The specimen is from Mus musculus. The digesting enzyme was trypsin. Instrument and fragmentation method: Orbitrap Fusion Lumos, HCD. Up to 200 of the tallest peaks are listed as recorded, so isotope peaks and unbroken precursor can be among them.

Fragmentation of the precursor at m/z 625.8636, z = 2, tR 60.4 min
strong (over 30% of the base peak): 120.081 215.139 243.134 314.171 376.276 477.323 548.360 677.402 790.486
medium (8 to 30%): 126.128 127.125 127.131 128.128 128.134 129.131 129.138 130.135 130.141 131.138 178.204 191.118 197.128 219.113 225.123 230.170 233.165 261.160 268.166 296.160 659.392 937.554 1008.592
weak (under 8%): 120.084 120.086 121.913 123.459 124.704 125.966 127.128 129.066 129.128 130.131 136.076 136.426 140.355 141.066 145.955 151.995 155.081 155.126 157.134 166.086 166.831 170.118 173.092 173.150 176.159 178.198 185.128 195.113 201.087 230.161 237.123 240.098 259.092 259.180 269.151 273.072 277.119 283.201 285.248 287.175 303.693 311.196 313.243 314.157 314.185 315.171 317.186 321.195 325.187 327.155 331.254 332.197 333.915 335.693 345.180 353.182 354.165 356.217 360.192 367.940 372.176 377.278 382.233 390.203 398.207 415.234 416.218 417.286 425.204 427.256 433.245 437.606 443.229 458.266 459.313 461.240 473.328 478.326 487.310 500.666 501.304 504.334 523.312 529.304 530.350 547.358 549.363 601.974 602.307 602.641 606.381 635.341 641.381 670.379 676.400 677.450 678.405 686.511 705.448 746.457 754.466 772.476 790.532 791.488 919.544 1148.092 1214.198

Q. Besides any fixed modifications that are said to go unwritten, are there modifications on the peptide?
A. Yes, namely a TMT 6/10/11-plex tag on K9.

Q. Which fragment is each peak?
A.
m/z 376.276: y1 +K(tmt)
m/z 477.323: y2 +T
m/z 548.360: y3 +A
m/z 677.402: y4 +E
m/z 790.486: y5 +L
m/z 937.554: y6 +F
m/z 1008.592: y7 +A
m/z 243.134: b2 +EL
m/z 314.171: b3 +A
m/z 461.240: b4 +F
m/z 459.313: y2-H2O
m/z 530.350: y3-H2O
m/z 659.392: y4-H2O
m/z 772.476: y5-H2O
m/z 919.544: y6-H2O
m/z 225.123: b2-H2O
m/z 296.160: b3-H2O
m/z 443.229: b4-H2O
m/z 215.139: a2
m/z 433.245: a4
m/z 155.081: internal AT-H2O
m/z 157.134: internal LA-CO
m/z 173.092: internal AT
m/z 185.128: internal LA
m/z 191.118: internal AF-CO
m/z 201.087: internal EA
m/z 219.113: internal AF
m/z 233.165: internal FL-CO
m/z 261.160: internal FL
m/z 332.197: internal LAF
m/z 390.203: internal FLE
m/z 120.081: Imm-F
m/z 230.170: cleaved tag
m/z 126.128: reporter ion
m/z 127.125: reporter ion
m/z 127.128: reporter ion
m/z 127.131: reporter ion
m/z 128.128: reporter ion
m/z 128.134: reporter ion
m/z 129.128: reporter ion
m/z 129.131: reporter ion
m/z 129.138: reporter ion
m/z 130.131: reporter ion
m/z 130.135: reporter ion
m/z 130.141: reporter ion
m/z 131.138: reporter ion
m/z 315.171: b3 iso1
m/z 377.278: y1 iso1
m/z 478.326: y2 iso1
m/z 549.363: y3 iso1
m/z 678.405: y4 iso1
m/z 791.488: y5 iso1

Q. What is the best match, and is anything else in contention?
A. ELAFLEATK(tmt) (0.99)

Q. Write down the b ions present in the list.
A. b2, b3 and b4.

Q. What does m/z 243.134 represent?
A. The ion b2 gives the peak at m/z 243.134; it corresponds to the first 2 residues (EL), charge 1+.